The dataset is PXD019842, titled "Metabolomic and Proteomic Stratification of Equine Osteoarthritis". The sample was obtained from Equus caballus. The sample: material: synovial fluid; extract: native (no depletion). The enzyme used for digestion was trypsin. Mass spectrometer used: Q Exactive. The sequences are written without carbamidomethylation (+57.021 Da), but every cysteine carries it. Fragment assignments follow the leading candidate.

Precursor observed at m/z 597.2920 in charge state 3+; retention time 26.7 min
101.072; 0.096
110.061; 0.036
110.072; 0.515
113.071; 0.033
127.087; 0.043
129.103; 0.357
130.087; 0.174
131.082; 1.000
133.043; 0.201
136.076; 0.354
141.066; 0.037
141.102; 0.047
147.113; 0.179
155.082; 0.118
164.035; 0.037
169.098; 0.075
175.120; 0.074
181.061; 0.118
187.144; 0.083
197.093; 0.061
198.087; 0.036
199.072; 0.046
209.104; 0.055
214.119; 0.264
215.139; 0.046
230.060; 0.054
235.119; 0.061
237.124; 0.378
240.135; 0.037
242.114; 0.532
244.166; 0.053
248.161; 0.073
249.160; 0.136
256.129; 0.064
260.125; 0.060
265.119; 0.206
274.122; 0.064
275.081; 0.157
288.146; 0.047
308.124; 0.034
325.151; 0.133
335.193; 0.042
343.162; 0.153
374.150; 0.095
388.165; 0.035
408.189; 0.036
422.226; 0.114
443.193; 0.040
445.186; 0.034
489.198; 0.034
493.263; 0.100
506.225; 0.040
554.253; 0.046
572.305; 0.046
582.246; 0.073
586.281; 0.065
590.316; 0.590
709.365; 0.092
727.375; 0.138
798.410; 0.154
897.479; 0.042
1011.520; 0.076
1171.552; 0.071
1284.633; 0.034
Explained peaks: 147.113 -> y1 +K, 248.161 -> y2 +T, 335.193 -> y3 +S, 422.226 -> y4 +S, 493.263 -> y5 +A, 590.316 -> y6 +P, 727.375 -> y7 +H, 798.410 -> y8 +A, 897.479 -> y9 +V, 1011.520 -> y10 +N, 1171.552 -> y11 +C, 586.281 -> y11^2+, 1284.633 -> y12 +I, 242.114 -> b2 +(+26)-SQ, 343.162 -> b3 +T, 506.225 -> b4 +Y, 129.103 -> y1-H2O, 130.087 -> y1-NH3, 572.305 -> y6-H2O, 709.365 -> y7-H2O, 325.151 -> b3-H2O, 489.198 -> b4-NH3, 214.119 -> a2, 141.102 -> int PA-CO, 169.098 -> int PA, 209.104 -> int AH, 235.119 -> int HP, 237.124 -> int TY-CO, 256.129 -> int PAS, 265.119 -> int TY, 274.122 -> int IC, 275.081 -> int CN, 374.150 -> int CNV, 388.165 -> int ICN, 445.186 -> int CNVA, 101.072 -> immonium Q, 110.072 -> immonium H, 133.043 -> immonium C(cam), 136.076 -> immonium Y
Ranking:
1. (+26)-SQTYICNVAHPASSTK 0.85
Modifications: an acetaldehyde adduct on the N-terminus
Matched intensity: 71%
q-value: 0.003
Observed mass: 1788.854 Da
Order not shown by the fragments: S1-Q2